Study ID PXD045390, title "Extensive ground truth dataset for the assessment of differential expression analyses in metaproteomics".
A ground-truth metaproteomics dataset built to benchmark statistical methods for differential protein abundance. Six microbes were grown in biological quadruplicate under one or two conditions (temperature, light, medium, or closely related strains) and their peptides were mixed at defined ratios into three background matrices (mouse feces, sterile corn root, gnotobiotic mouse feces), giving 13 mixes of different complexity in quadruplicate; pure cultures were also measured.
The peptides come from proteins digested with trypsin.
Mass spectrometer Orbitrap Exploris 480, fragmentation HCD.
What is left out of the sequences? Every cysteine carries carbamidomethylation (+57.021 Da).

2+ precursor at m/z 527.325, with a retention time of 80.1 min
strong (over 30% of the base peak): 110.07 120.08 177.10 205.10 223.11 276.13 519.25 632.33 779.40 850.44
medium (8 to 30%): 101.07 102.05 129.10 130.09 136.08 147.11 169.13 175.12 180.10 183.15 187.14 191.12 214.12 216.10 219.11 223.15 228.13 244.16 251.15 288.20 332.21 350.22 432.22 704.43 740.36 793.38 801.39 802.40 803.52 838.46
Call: HLVPFTIVK (prob. 0.90)
Modifications: none
Formula: C52H84N12O11
Bonds covered: 3 of 8
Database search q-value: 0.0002
Precursor neutral mass: 1052.635 Da
Stretches of unproven order: H1-L2, P4-V8
Fragment ions:
120.08: immonium F
110.07: immonium H
251.15: b2+
147.11: y1+
129.10: y1-H2O+
704.43: y6+
223.15: a2+
350.22: b3+
332.21: b3-H2O+
130.09: y1-NH3+
Likely co-fragmented peptide: GFAFLSQER [z=2] - y1+ 175.12, b2+ 205.10, b3+ 276.13, y3+ 432.22, y4+ 519.25, y5+ 632.33, y6+ 779.40, y7+ 850.44